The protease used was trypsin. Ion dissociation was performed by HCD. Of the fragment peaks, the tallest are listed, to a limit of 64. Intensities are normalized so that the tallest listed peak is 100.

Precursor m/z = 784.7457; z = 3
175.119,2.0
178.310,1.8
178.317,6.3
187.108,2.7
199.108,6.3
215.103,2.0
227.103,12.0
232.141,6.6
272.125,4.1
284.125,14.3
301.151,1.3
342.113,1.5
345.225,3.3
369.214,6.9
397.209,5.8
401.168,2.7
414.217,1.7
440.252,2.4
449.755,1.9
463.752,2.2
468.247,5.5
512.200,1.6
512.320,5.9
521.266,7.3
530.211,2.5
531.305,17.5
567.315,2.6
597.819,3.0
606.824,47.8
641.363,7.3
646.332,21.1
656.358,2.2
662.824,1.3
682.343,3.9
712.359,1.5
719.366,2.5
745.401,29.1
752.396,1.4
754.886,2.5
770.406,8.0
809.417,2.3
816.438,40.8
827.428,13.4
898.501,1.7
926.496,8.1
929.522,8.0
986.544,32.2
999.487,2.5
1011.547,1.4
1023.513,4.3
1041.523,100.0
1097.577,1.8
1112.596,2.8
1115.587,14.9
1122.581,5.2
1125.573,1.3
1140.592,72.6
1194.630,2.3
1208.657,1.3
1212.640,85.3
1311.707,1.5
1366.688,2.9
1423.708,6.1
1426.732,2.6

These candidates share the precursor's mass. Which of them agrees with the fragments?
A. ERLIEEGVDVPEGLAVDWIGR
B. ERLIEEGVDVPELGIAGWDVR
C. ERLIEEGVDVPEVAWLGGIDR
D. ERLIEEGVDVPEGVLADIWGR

A - ERLIEEGVDVPEGLAVDWIGR.

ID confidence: confident, 99%
Explained peaks:
175.119 y1
187.108 int VD-CO
199.108 int PE-CO
215.103 int VD
227.103 int PE
232.141 y2
272.125 int GVD
284.125 int PEG
345.225 y3
397.209 int PEGL
401.168 int EGVD
414.217 b7++
463.752 b8++
468.247 int PEGLA
512.320 b4
521.266 b9++
531.305 y4
567.315 int PEGLAV
597.819 y11-H2O++
606.824 y11++
641.363 b5
646.332 y5
656.358 y12++
712.359 b13++
745.401 y6
752.396 b6-H2O
754.886 y14-NH3++
770.406 b6
809.417 b7-H2O
816.438 y7
827.428 b7
898.501 a8
926.496 b8
929.522 y8
986.544 y9
1023.513 b9-H2O
1041.523 b9
1097.577 y10-H2O
1112.596 a10
1115.587 y10
1122.581 b10-H2O
1140.592 b10
1194.630 y11-H2O
1212.640 y11
1311.707 y12
1366.688 b12
1423.708 b13
1426.732 y13